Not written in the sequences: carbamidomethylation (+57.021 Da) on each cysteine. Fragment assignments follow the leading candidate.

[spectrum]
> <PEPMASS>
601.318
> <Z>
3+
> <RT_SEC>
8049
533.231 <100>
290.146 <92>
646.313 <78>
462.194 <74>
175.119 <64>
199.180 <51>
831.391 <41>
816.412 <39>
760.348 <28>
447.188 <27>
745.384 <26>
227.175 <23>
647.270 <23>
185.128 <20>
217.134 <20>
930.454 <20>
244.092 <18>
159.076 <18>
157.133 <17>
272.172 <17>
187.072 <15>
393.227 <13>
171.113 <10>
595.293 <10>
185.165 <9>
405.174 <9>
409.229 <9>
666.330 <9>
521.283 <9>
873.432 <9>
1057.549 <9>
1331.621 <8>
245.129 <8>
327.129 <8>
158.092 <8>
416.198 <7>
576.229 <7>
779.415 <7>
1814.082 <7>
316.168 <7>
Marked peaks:
175.119 → y1
290.146 → y2
405.174 → y3
462.194 → y4
533.231 → y5
646.313 → y6
745.384 → y7
816.412 → y8
1331.621 → y13
666.330 → y13++
227.175 → b2
873.432 → b8
1057.549 → b10
158.092 → y1-NH3
199.180 → a2
157.133 → int(AL-CO)
171.113 → int(AV)
185.128 → int(AL)
217.134 → int(PF-CO)
244.092 → int(AGD)
245.129 → int(PF)
447.188 → int(PFSD)
576.229 → int(PFSDE)
647.270 → int(PFSDEA)
Possible identities:
1. LLPFSDEALAVLAGDDR (0.99)
Intensity explained: 77%
Cleavages seen: 11 of 16
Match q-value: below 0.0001
Protein: Uroporphyrinogen-III synthase, putative (SPO3853, Q5LLR8)
Protein's organism: Ruegeria pomeroyi

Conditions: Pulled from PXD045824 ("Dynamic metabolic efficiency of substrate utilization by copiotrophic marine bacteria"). Species listed for the study: Alteromonas macleodii and Ruegeria pomeroyi DSS-3. Conditions of this sample: strain: DSS-3; material: cells; medium: acetate. Proteins were subjected to digestion with trypsin. Measured on Orbitrap Fusion.